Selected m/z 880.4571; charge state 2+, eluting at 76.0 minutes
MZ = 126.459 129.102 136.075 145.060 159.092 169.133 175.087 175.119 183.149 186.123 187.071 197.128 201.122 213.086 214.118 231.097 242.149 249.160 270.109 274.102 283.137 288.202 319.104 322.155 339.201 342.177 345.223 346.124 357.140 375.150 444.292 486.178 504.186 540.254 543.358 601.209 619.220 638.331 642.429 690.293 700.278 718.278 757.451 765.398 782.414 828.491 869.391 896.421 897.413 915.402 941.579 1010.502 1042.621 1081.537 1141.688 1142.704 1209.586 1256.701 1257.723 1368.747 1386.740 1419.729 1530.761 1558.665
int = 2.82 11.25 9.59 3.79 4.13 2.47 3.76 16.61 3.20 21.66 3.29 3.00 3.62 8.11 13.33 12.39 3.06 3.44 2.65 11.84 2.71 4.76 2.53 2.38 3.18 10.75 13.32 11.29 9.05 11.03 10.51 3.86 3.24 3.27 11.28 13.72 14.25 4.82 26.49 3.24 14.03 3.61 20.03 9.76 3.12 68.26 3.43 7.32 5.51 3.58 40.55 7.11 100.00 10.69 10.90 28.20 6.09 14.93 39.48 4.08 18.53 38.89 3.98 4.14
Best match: SGETEDVTIADVVVGIR
Confidence in the match: 0.99
Next best: nothing close
Calculated monoisotopic mass: 1758.9000 Da | Mass error: -0.2 ppm | Intensity explained: 61% | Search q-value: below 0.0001 | Protein: Enolase (SMACR_00379, A0A8S8ZQ61) | Position in protein: 377-393 | Order taken from the database: S1-G2
Peak identities: 145.060: b2, 175.119: y1, 187.071: internal GE, 201.122: internal VT, 213.086: internal ET-H2O, 231.097: internal ET, 274.102: b3, 288.202: y2, 345.223: y3, 346.124: internal TED, 357.140: b4-H2O, 375.150: b4, 444.292: y4, 486.178: b5-H2O, 504.186: b5, 543.358: y5, 601.209: b6-H2O, 619.220: b6, 642.429: y6, 690.293: a7, 700.278: b7-H2O, 718.278: b7, 757.451: y7, 828.491: y8, 941.579: y9, 1042.621: y10, 1141.688: y11, 1256.701: y12, 1368.747: y13-NH3

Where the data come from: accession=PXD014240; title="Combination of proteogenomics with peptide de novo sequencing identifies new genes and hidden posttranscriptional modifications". Organism(s): Sordaria macrospora. Conditions of this sample: strain: R19027 (wild type); genotype: wild type; genome: PRJNA391581; material: mycelium; time: 7 days; medium: BMM liquid medium; method: trypsin digestion, pH 8. The digest was prepared with trypsin.